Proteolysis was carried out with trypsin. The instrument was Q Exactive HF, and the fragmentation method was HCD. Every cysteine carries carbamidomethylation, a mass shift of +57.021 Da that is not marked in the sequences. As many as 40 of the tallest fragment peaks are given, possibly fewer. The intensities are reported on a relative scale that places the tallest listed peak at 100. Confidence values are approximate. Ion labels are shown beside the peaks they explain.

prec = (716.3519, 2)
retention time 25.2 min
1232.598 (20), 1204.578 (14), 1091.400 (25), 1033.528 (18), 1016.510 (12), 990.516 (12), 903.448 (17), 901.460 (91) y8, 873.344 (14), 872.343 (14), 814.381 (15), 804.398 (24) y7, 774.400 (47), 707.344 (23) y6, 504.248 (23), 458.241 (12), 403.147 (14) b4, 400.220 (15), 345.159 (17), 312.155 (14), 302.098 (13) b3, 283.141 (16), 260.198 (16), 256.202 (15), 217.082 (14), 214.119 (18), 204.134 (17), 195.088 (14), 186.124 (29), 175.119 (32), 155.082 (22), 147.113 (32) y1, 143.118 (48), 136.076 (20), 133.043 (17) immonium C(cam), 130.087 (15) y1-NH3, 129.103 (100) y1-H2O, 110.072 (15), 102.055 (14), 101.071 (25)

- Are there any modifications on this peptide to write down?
  No reportable modification.

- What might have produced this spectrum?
  ADDTKPPVFGPCK (prob. 99%)

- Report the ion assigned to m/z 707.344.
  Identity of m/z 707.344: y6 - the last 6 residues (VFGPCK), charge 1+.

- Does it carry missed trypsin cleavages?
  It has none.

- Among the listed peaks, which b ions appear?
  b3 and b4.

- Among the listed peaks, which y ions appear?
  y1, y6, y7 and y8.